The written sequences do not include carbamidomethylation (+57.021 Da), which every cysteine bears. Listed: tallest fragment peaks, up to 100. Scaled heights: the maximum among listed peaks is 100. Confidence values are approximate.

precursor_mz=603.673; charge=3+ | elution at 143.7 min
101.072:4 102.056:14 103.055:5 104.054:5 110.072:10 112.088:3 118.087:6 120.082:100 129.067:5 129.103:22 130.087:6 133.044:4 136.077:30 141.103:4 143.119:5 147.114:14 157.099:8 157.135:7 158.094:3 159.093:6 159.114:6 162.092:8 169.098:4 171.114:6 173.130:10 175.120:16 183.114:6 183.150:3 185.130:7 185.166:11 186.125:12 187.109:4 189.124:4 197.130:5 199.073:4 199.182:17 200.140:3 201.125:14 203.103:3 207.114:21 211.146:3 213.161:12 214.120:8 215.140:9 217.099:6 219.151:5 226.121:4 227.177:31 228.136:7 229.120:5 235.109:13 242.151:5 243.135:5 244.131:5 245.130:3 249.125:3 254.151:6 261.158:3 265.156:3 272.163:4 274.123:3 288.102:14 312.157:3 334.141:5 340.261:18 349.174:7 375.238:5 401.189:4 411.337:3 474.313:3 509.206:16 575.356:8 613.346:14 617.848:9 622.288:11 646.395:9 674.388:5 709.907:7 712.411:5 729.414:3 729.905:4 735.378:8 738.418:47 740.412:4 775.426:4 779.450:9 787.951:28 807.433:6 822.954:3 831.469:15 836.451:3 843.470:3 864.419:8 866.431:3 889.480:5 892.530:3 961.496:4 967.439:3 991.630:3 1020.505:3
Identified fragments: nothing assigned
Top hit: unidentified
Measured neutral mass: 1807.997 Da

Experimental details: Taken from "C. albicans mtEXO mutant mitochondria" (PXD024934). Derived from Candida albicans. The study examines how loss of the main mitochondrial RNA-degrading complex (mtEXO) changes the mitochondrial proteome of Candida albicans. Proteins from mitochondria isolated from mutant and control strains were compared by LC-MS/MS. Proteolysis was carried out with trypsin. The peptide ions were fragmented by HCD; the mass spectrometer was LTQ Orbitrap Elite.